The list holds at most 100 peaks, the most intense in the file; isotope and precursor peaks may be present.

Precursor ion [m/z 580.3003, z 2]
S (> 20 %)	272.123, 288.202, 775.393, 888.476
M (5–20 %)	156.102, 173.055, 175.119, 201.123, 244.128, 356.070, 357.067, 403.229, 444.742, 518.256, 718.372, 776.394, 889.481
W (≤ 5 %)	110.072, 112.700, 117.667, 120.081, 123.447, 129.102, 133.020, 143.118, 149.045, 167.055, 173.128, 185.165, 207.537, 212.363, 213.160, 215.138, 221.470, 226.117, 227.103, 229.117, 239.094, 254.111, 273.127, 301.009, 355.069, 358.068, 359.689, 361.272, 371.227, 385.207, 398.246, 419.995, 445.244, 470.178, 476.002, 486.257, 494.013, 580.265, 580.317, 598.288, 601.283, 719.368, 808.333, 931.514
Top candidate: DGVLGK(lac)DDLR
Confidence: probable, 90%
Theoretical neutral mass: 1158.5881 Da
Error: -1.7 ppm
Share of listed intensity explained: 79%
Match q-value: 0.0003
Neutral mass: 1158.586 Da
Marked peaks:
y1	175.119
y2	288.202
y3	403.229
y4	518.256
y5	718.372
y5++	359.689
y6	775.393
y7	888.476
y7++	444.742
b2	173.055
b3	272.123
b4	385.207
b3-H2O	254.111
a3	244.128
int. VL-CO	185.165
int. DL-CO	201.123
int. VL	213.160
int. DL	229.117
int. LGK(lac)	371.227
int. LGK(lac)D	486.257
b3 13C	273.127
y7++ 13C	445.244
y6 13C	776.394
y7 13C	889.481

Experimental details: This sample is of Frankliniella sp. BIOUG14947-G11 origin. Sample conditions: material: whole insect; extract: anti-lactyllysine immunoaffinity enrichment. The peptides come from proteins digested with trypsin. Mass spectrometer: Q Exactive HF. Fragmentation method: HCD.